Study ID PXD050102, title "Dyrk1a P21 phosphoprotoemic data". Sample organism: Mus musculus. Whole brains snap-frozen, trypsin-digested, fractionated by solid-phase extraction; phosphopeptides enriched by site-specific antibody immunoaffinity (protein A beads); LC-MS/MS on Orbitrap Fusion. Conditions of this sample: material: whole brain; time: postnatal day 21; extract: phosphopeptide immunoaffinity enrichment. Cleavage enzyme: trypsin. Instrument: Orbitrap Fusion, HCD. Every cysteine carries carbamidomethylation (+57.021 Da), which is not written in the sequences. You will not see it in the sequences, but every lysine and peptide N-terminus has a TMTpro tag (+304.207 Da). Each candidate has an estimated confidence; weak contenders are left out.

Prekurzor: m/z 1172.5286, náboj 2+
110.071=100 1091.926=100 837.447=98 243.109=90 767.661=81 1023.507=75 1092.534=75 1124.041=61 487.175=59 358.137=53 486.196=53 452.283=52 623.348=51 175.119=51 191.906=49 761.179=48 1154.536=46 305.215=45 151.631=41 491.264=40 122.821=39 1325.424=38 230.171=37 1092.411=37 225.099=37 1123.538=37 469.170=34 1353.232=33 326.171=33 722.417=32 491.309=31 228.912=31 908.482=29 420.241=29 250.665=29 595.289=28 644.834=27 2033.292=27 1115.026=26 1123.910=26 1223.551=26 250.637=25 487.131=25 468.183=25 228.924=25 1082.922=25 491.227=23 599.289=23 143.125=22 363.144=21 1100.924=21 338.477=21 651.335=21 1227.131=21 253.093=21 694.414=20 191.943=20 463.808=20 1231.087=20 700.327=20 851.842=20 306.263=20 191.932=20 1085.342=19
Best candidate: FGNVDADS[Phospho]PVEETIQDHS
Probability correct: 99%
Molecular formula: C90[13C]7H148N23[15N]2O40P | Monoisotopic mass: 2343.0229 Da | Precursor error: +8.4 ppm | Bonds covered: 11 of 17 | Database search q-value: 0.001 | Taxon: Mus musculus | Measured neutral mass: 2343.043 Da | Termini: one end was not made by the enzyme | Order taken from the database: G2-N3, P9-E12, T13-I14, H17-S18
Identified fragments:
Imm-H 110.071
b5 837.447
y2 243.109
b7 1023.507
b8-H3PO4 1092.534
parent-H3PO4 2+ M+1 1124.041
y3 358.137
y4 486.196
b1 452.283
b3 623.348
y10 1154.536
intact tag 305.215
y2-H2O 225.099
parent-H3PO4 2+ 1123.538
y4-NH3 469.170
int PVE 326.171
b4 722.417
b6 908.482
y11-H3PO4 1223.551
y4-H2O 468.183
y6 700.327